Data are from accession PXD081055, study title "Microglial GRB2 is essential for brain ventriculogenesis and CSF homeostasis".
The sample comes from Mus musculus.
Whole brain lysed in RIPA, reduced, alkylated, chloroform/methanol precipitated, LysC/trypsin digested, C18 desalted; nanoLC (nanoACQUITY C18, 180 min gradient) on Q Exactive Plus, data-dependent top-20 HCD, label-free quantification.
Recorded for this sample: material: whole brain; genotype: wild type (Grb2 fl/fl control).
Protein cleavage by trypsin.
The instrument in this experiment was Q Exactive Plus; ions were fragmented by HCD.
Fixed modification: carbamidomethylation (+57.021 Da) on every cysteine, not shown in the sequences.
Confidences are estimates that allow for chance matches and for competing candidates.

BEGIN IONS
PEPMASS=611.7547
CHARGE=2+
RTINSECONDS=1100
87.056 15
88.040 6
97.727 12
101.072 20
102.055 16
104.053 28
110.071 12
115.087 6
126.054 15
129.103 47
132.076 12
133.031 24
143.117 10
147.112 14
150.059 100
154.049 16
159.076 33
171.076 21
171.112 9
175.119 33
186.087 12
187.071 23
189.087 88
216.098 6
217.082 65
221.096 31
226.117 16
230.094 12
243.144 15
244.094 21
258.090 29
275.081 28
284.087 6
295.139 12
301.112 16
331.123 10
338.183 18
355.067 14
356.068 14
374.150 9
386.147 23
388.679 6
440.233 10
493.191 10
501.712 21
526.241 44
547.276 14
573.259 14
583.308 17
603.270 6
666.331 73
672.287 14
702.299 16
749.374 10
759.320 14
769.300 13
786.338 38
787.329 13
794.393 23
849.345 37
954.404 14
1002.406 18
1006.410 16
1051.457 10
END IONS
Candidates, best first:
1. SENKNEGQDAM (confidence 0.99)
Calculated mass: 1221.4932 Da | Mass error: +1.4 ppm | Bonds covered: 7 of 10 | Source protein: Neuroplastin (Nptn, P97300) | Protein's organism: Mus musculus | Cleavage: one end was not made by the enzyme
Identified fragments:
  150.059 y1+
  221.096 y2+
  1006.410 y9+
  217.082 b2+
  331.123 b3+
  573.259 b5+
  702.299 b6+
  759.320 b7+
  1002.406 b9+
  501.712 b9++
  493.191 b9-NH3++
  189.087 a2+
  301.112 NEG internal
  87.056 Imm-N
  88.040 Imm-D
  101.072 Imm-Q
  102.055 Imm-E
  104.053 Imm-M